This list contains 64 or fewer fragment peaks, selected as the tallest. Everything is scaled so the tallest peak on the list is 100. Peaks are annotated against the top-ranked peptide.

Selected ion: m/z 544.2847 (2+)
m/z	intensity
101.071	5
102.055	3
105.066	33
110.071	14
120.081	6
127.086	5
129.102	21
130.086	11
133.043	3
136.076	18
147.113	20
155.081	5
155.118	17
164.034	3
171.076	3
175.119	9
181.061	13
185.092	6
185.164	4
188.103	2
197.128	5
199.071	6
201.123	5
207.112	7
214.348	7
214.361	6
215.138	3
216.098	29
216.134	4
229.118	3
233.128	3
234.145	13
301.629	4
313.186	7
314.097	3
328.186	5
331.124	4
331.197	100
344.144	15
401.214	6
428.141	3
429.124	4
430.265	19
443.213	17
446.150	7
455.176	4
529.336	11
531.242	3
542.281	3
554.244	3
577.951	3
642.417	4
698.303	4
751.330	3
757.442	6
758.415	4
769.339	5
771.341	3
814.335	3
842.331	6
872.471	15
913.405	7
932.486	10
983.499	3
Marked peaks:
| m/z | ion |
|---|---|
| 147.113 | y1 +K |
| 234.145 | y2 +S |
| 331.197 | y3 +P |
| 430.265 | y4 +V |
| 529.336 | y5 +V |
| 642.417 | y6 +I |
| 757.442 | y7 +D |
| 872.471 | y8 +D |
| 216.098 | b2 +SQ |
| 331.124 | b3 +D |
| 446.150 | b4 +D |
| 129.102 | y1-H2O |
| 130.086 | y1-NH3 |
| 216.134 | y2-H2O |
| 313.186 | y3-H2O |
| 983.499 | y9-NH3 |
| 199.071 | b2-NH3 |
| 314.097 | b3-NH3 |
| 428.141 | b4-H2O |
| 429.124 | b4-NH3 |
| 188.103 | a2 |
| 185.092 | internal PS |
| 197.128 | internal VP |
| 201.123 | internal DI-CO |
| 229.118 | internal DI |
| 328.186 | internal DIV |
| 344.144 | internal DDI |
| 443.213 | internal DDIV |
| 101.071 | Imm-Q |
Proposed sequence: SQDDIVVPSK
How sure: 99%
Next best: none
Elemental formula: C46H78N12O18
Calculated mass: 1086.5557 Da
Precursor error: -0.8 ppm
Bonds covered: 8 of 9
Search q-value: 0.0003
Residues the ladder does not order: S1-Q2

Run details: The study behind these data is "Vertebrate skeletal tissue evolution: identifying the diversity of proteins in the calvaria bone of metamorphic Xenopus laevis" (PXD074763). Organism(s): Xenopus laevis. The study characterises the protein composition of calvaria (frontoparietal) bone from metamorphic Xenopus laevis tadpoles, to compare variation between sister proteins produced by gene duplication. Bone matrix proteins were extracted sequentially with guanidine (E1) and then EDTA (E2) and analysed by shotgun proteomics. Experimental condition: material: calvaria bone (frontoparietal); time: stage NF60 (metamorphic tadpole). Digestion protease: trypsin. The spectra come from Q Exactive HF-X, and fragmentation was by HCD.